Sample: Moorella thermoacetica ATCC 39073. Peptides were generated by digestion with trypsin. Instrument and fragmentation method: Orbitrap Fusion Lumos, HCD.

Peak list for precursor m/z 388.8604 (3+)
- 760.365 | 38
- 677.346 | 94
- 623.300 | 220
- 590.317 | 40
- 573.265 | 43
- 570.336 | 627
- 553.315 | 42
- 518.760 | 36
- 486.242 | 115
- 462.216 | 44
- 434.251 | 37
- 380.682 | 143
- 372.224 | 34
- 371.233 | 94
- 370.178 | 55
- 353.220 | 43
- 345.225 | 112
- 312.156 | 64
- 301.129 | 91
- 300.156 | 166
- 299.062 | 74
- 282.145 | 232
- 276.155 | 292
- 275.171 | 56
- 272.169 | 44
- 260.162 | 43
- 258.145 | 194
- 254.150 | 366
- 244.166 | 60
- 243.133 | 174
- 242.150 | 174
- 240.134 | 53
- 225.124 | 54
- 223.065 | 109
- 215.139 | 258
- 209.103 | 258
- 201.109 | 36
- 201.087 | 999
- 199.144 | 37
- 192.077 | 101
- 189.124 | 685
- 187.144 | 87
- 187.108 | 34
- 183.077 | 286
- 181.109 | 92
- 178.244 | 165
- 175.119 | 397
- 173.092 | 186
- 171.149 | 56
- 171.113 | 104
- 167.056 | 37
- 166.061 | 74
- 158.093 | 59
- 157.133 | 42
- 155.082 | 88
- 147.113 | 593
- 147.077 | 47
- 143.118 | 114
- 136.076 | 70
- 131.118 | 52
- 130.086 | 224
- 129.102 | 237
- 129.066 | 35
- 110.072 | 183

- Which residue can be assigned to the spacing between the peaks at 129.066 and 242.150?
  Measured gap 113.084 versus residue mass 113.084: a match to leucine or isoleucine (L/I).

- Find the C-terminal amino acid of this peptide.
  Arginine, symbol R.

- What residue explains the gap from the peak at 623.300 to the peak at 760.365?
  A gap of 137.065 fits histidine (H), residue mass 137.059.

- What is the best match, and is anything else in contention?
  1. GAIYHHSSHR 99%

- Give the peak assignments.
  175.12 is y1, 486.24 is y4, 623.30 is y5, 312.16 is y5++, 760.37 is y6, 380.68 is y6++, 462.22 is y7++, 518.76 is y8++, 129.07 is b2, 242.15 is b3, 158.09 is y1-NH3, 110.07 is Imm-H, 136.08 is Imm-Y

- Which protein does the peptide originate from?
  CRISPR-associated exonuclease Cas4 (Moth_0494, Q2RL65), residues 133 to 142; the same sequence is also encoded elsewhere (other genes: 2).

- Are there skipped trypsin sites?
  Zero missed sites.